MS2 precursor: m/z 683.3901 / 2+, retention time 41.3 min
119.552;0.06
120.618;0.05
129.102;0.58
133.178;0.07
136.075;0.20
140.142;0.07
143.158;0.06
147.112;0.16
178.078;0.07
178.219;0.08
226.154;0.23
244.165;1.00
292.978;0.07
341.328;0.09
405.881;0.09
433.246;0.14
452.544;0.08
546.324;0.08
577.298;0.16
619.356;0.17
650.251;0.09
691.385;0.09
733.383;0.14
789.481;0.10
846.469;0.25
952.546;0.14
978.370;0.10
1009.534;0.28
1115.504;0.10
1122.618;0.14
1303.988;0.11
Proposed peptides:
  N(+0.98)GLKYGVIYLPK 0.98
Elemental formula: C66H104N14O17
Theoretical neutral mass: 1364.7704 Da
Share of listed intensity explained: 70%
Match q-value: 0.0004
Protein: Carboxyl-terminal processing peptidase-1 (Fjoh_1430, A5FK03)
Residues: 373-384
Species: Flavobacterium johnsoniae
Observed mass: 1364.766 Da
Peak annotations:
147.112 y1
244.165 y2
789.481 y7
952.546 y8
577.298 b5
733.383 b7
846.469 b8
1009.534 b9
1122.618 b10
129.102 y1-H2O
226.154 y2-H2O
433.246 int(YGVI)
136.075 immonium Y

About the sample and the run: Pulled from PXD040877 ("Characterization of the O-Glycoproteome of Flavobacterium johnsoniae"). The specimen is from Flavobacterium johnsoniae UW101. The sample: strain: UW101; extract: SDS-PAGE gel bands, trypsin digest. enzyme=trypsin. Tandem mass spectra were obtained on Orbitrap Fusion Lumos.